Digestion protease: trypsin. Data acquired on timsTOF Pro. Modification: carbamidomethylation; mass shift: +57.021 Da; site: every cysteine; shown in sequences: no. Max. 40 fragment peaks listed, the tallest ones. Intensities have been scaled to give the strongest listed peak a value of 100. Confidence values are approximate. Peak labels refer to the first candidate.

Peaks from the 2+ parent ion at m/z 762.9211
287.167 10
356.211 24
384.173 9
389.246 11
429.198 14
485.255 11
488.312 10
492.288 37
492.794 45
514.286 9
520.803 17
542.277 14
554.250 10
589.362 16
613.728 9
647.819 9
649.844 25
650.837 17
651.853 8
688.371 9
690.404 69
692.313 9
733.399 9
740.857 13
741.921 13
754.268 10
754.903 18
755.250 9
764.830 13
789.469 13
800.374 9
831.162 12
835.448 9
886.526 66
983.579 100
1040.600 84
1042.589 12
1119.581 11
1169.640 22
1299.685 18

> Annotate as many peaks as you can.
* 389.246 = y3
* 488.312 = y4
* 589.362 = y5
* 690.404 = y6
* 789.469 = y7
* 886.526 = y8
* 983.579 = y9
* 492.288 = y9++
* 1040.600 = y10
* 520.803 = y10++
* 1169.640 = y11
* 649.844 = y12++
* 356.211 = b3
* 485.255 = b4
* 542.277 = b5
* 835.448 = b8
* 492.794 = y9++ isotope

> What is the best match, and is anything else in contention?
LLEEGPPVTTVLTR
Chance of being right: 0.90

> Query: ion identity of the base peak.
m/z 983.579 corresponds to y9, i.e. the last 9 residues (PPVTTVLTR), charge 1+.

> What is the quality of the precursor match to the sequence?
Error in ppm: -18.5 (calculated m/z 762.9352).

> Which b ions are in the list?
b3, b4, b5 and b8.

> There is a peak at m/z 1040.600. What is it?
At m/z 1040.600 the ion is y10, which denotes the last 10 residues (GPPVTTVLTR), charge 1+.